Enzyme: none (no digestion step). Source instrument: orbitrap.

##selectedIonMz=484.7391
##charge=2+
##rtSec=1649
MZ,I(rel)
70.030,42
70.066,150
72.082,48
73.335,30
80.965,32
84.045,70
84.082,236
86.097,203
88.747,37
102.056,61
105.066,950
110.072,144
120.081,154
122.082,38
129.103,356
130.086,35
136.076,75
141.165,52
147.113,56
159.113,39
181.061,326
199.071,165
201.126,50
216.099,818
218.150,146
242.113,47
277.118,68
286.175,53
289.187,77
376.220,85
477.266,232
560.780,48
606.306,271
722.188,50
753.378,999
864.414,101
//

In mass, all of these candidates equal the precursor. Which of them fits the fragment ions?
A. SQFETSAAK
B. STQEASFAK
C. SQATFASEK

Answer A: SQFETSAAK.

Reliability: almost certain
Labelled peaks:
- Imm-E-H2O, 84.045
- Imm-K-NH3, 84.082
- Imm-E, 102.056
- Imm-F, 120.081
- y1-H2O, 129.103
- y1-NH3, 130.086
- y1, 147.113
- b2-NH3, 199.071
- y2-NH3, 201.126
- b2, 216.099
- y2, 218.150
- int FE, 277.118
- y3, 289.187
- y4, 376.220
- y5, 477.266
- y6, 606.306
- y7, 753.378
- y8-NH3, 864.414